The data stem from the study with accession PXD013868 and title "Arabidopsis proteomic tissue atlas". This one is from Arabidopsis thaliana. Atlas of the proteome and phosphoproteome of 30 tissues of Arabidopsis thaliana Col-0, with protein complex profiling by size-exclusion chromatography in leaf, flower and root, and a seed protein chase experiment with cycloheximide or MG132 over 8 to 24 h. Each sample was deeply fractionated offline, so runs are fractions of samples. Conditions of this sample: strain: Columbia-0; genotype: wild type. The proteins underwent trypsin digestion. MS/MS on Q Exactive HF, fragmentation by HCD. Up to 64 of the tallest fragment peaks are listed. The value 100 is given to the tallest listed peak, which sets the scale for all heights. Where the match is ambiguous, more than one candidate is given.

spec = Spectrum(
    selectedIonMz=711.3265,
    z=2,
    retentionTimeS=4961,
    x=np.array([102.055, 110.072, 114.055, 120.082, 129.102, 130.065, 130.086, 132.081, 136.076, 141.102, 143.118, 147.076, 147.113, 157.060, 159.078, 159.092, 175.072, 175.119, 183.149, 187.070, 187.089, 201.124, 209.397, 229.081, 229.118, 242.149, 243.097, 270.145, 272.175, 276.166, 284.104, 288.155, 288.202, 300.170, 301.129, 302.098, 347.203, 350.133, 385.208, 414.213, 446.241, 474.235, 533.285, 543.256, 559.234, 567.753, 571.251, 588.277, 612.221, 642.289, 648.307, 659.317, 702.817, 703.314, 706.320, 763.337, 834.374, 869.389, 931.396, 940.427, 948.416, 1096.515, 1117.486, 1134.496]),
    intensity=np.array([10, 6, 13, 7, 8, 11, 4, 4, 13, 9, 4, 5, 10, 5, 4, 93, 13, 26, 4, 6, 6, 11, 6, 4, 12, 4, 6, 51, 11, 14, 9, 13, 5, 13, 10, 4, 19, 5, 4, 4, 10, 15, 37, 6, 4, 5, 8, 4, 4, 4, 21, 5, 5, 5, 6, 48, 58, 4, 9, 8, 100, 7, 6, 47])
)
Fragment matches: 175.119 = y1 +R, 276.166 = y2 +T, 347.203 = y3 +A, 533.285 = y4 +W, 648.307 = y5 +D, 763.337 = y6 +D, 834.374 = y7 +A, 948.416 = y8 +N, 1134.496 = y9 +W, 567.753 = y9 2+, 175.072 = b2 +SS, 288.155 = b3 +L, 474.235 = b4 +W, 588.277 = b5 +N, 659.317 = b6 +A, 931.396 = y8-NH3, 559.234 = y9-NH3 2+, 157.060 = b2-H2O, 270.145 = b3-H2O, 571.251 = b5-NH3, 642.289 = b6-NH3, 147.076 = a2, 446.241 = a4, 702.817 = p-NH3 2+, 159.078 = int(AD-CO), 187.070 = int(AD), 201.124 = int(SL), 272.175 = int(LW-CO), 300.170 = int(LW), 301.129 = int(WN), 302.098 = int(ADD), 414.213 = int(LWN), 159.092 = Imm-W, 703.314 = p-NH3 2+ 13C
Putative peptide: SSLWNADDWATR
ID confidence: 0.95
Mods: none | Formula: C62H88N18O21 | Intensity explained: 77% | Backbone bonds with an ion: 10 of 11 | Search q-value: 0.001 | Observed mass: 1420.638 Da | Peptide ends: one end was not made by the enzyme | Stretches of unproven order: none